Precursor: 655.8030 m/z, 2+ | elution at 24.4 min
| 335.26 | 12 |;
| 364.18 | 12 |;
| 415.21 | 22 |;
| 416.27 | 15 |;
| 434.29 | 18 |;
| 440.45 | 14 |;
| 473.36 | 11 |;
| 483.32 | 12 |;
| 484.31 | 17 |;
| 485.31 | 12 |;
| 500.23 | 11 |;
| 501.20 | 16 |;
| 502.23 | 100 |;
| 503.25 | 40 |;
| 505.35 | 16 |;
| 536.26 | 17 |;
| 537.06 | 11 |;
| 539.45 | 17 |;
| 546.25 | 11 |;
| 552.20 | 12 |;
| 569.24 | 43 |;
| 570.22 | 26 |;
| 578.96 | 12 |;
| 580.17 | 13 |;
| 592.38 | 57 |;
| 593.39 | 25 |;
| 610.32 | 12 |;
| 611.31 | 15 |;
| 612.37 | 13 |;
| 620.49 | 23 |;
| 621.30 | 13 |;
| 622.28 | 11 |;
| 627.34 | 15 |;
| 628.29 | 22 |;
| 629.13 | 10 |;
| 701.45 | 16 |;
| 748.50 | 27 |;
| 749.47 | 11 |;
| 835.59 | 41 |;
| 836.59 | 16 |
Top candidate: ESTSASGVSAVC[+57.0215]R
ID confidence: 0.99
Calculated monoisotopic mass: 1309.5932 Da
Bonds covered: 7 of 12
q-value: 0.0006
Neutral mass: 1309.591 Da
Order taken from the database: E1-A5, C12-R13
Peak labels:
| 335.26 | 12 | <y2>;
| 364.18 | 12 | <unknown>;
| 415.21 | 22 | <unknown>;
| 416.27 | 15 | <unknown>;
| 434.29 | 18 | <y3>;
| 440.45 | 14 | <unknown>;
| 473.36 | 11 | <unknown>;
| 483.32 | 12 | <unknown>;
| 484.31 | 17 | <unknown>;
| 485.31 | 12 | <unknown>;
| 500.23 | 11 | <unknown>;
| 501.20 | 16 | <unknown>;
| 502.23 | 100 | <unknown>;
| 503.25 | 40 | <unknown>;
| 505.35 | 16 | <y4>;
| 536.26 | 17 | <unknown>;
| 537.06 | 11 | <unknown>;
| 539.45 | 17 | <unknown>;
| 546.25 | 11 | <unknown>;
| 552.20 | 12 | <unknown>;
| 569.24 | 43 | <unknown>;
| 570.22 | 26 | <unknown>;
| 578.96 | 12 | <unknown>;
| 580.17 | 13 | <unknown>;
| 592.38 | 57 | <y5>;
| 593.39 | 25 | <y5 M+1>;
| 610.32 | 12 | <unknown>;
| 611.31 | 15 | <unknown>;
| 612.37 | 13 | <unknown>;
| 620.49 | 23 | <b7>;
| 621.30 | 13 | <b7 M+1>;
| 622.28 | 11 | <unknown>;
| 627.34 | 15 | <unknown>;
| 628.29 | 22 | <unknown>;
| 629.13 | 10 | <unknown>;
| 701.45 | 16 | <b8-H2O>;
| 748.50 | 27 | <y7>;
| 749.47 | 11 | <y7 M+1>;
| 835.59 | 41 | <y8>;
| 836.59 | 16 | <y8 M+1>

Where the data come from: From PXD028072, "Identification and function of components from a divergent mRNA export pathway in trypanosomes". Biological source: Trypanosoma cruzi Dm28c. Experimental condition: strain: Dm28c; treatment: pull-down bait TceIF4AIII. The peptides come from proteins digested with trypsin. Spectrometer: LTQ Orbitrap XL ETD. Fragment masses are of low resolution, good to about 0.5 m/z.